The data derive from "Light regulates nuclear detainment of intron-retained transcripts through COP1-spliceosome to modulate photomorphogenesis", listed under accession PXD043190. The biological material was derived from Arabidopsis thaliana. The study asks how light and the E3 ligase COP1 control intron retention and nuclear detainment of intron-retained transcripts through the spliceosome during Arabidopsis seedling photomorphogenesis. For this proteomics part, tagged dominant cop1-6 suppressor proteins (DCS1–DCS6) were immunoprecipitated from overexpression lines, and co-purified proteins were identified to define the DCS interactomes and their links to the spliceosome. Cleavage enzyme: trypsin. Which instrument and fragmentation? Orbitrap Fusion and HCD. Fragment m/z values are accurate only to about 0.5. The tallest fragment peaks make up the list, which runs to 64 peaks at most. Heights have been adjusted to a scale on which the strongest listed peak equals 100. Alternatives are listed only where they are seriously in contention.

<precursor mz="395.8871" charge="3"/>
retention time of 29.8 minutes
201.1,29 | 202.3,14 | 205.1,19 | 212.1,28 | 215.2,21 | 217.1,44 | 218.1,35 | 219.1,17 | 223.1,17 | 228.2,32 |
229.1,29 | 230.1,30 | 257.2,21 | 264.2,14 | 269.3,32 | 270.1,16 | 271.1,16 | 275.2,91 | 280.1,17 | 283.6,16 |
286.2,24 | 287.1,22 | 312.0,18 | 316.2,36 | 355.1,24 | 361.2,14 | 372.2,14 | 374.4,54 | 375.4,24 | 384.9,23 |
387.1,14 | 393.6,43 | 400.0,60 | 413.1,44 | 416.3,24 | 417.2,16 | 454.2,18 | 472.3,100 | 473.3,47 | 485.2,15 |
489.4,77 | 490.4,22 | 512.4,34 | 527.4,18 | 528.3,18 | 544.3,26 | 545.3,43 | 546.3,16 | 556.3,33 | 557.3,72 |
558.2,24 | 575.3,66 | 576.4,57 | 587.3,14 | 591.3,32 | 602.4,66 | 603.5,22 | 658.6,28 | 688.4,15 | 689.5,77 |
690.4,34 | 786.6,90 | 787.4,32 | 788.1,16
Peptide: LGDNPSIDVKK
Probability correct: 99%
Modifications: none; Elemental formula: C51H88N14O18; Calculated monoisotopic mass: 1184.6401 Da; Precursor mass error: -0.5 ppm; Backbone bonds with an ion: 7 of 10; Peptide ends: one end was not made by the enzyme; Order not shown by the fragments: L1-D3
Annotated peaks: 275.2 [y2] | 374.4 [y3] | 489.4 [y4] | 602.4 [y5] | 689.5 [y6] | 786.6 [y7] | 393.6 [y7++] | 286.2 [b3] | 372.2 [a4] | 490.4 [y4 isotope] | 603.5 [y5 isotope] | 690.4 [y6 isotope] | 787.4 [y7 isotope]